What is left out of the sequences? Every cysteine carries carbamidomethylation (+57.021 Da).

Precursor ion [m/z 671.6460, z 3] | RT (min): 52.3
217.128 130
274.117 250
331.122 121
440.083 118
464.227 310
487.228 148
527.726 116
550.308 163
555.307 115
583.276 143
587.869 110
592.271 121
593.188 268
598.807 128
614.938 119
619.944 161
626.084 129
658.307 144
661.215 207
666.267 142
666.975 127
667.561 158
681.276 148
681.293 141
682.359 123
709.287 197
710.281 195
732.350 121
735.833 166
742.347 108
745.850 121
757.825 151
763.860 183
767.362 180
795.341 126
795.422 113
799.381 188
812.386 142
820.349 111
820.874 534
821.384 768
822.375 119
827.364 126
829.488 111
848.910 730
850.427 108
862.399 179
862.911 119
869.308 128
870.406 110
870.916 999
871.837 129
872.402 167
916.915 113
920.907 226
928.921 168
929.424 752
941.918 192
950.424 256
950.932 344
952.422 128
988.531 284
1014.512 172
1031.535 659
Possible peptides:
1. ICVNGDDAHPLWK[Carbamyl]WMK [35%]
Measured neutral mass: 2011.916 Da
Peak assignments: b2 at 274.117; y3 at 464.227; b4 at 487.228; b12-NH3++ at 681.293; y12++ at 763.860; y13++ at 820.874; y14++ at 870.406; y15-NH3++ at 941.918; y15++ at 950.424; y15++ 13C at 950.932; y7-NH3 at 1014.512; y7 at 1031.535

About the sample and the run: Recorded for this sample: organism: Macaca fascicularis; material: sperm. Digestion protease: trypsin. The instrument used was timsTOF Pro.